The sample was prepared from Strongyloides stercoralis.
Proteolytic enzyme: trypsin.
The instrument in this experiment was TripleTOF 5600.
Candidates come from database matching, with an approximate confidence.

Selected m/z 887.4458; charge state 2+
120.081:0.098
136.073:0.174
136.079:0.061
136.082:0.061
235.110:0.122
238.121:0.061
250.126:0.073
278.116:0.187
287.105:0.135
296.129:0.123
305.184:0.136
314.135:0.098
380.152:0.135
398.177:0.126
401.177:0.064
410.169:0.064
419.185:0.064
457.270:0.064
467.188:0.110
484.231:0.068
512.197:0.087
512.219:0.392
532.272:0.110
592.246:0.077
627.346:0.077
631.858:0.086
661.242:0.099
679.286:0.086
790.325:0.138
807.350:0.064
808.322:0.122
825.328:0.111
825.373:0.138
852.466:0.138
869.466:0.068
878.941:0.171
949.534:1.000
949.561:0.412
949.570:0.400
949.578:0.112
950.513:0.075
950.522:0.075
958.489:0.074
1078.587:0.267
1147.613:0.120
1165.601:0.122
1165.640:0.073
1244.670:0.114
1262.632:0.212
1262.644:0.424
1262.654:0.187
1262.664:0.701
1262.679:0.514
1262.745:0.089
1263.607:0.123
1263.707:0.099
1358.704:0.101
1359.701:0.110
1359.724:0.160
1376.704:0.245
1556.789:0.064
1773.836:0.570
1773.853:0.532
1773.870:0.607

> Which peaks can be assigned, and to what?
305.184	y3 +SAK
852.466	y8
949.534	y9 +P
1078.587	y10 +E
1165.601	y11 +S
1262.664	y12 +P
1376.704	y13 +N
235.110	b2 +FS
398.177	b3 +Y
512.219	b4 +N
825.328	b7 +PSE
1147.613	y11-H2O
1244.670	y12-H2O
1358.704	y13-H2O
1359.701	y13-NH3
592.246	b5-NH3
808.322	b7-NH3
878.941	parent-NH3^2+
1773.870	parent
314.135	PSE internal
120.081	imm(F)
136.073	imm(Y)

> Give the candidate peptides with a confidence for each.
FSYNPSEPGTYILSAK
Match confidence: very high

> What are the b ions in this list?
b2, b3, b4 and b7.

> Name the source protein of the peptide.
Calponin-homology (CH) domain-containing protein (A0AAF5I3R1), residues 1748 to 1763 (other genes whose proteins hold it: 1).

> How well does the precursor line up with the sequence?
The theoretical value, m/z 887.4383, yields a relative error of +8.4 ppm.

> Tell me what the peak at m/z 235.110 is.
m/z 235.110 is assigned as b2, that is, the first 2 residues (FS), charge 1+.